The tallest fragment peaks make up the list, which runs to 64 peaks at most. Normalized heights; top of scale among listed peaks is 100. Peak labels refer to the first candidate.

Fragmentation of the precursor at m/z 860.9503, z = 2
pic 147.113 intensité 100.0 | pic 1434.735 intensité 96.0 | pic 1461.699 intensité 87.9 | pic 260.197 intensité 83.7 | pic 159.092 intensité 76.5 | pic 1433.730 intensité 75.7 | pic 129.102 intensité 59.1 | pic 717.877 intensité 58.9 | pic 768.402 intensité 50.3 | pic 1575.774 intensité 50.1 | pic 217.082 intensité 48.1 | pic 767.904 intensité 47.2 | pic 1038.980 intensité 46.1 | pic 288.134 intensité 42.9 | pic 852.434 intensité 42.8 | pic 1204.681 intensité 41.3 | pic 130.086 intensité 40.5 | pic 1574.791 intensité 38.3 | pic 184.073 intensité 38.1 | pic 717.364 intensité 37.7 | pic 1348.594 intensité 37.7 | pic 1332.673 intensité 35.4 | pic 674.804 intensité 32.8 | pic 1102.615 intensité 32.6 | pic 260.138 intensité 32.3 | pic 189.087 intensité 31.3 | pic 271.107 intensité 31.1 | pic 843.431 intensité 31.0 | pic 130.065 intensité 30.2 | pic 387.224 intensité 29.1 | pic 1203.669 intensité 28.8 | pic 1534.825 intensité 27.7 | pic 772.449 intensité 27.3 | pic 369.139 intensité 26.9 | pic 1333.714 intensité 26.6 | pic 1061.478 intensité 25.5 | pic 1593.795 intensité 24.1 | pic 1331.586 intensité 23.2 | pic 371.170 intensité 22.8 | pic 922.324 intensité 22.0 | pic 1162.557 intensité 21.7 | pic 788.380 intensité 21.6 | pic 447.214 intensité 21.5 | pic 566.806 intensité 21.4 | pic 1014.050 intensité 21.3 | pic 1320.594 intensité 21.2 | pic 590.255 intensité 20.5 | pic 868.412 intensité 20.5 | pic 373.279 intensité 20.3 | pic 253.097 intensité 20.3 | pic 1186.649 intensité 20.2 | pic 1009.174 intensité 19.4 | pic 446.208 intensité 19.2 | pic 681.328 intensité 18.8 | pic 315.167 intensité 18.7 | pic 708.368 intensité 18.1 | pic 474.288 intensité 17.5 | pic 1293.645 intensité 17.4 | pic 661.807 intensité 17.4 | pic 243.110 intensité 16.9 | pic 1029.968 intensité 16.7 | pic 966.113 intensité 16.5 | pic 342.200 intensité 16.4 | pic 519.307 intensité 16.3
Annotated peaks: 147.113 y1, 260.197 y2, 373.279 y3, 772.449 y8, 1102.615 y11, 1203.669 y12, 1534.825 y15, 767.904 y15++, 288.134 b2, 1348.594 b13, 674.804 b13++, 1461.699 b14, 1574.791 b15, 129.102 y1-H2O, 130.086 y1-NH3, 1186.649 y12-NH3, 708.368 y14-H2O++, 371.170 b3-H2O, 1331.586 b13-NH3, 260.138 a2, 852.434 prec-NH3++, 189.087 internal-TS, 159.092 imm. W, 768.402 y15++ isotope, 1204.681 y12 isotope
Interpretation: WTTETSSRPSSGALLK, 0.99
Modifications: none | Theoretical neutral mass: 1719.8792 Da | Intensity explained: 48% | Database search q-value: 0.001

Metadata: Protein cleavage by trypsin. Method used for fragmentation: HCD.